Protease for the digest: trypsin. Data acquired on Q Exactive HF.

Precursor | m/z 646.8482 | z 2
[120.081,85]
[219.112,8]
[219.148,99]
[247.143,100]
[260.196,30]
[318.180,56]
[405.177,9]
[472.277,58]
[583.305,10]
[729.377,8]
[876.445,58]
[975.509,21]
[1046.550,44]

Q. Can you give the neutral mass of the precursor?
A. With 1.00728 as the proton mass, (m/z − 1.00728) × 2 = 1291.682 Da.

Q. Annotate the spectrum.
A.
b2 247.14
a2 219.15
imm F 120.08
y7 876.45
y4 472.28
b3 318.18
y9 1046.55
y2 260.20
y8 975.51
y5-NH3 583.31
int(FEQ) 405.18
y6 729.38
int(FA) 219.11

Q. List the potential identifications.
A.
#1 VFAVFEQPDLK - high

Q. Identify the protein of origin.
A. Aminopeptidase N (pepN, A0AAJ6ARN3, Microbacterium maritypicum), residues 133 to 143; the same sequence is also encoded elsewhere (other genes: 1).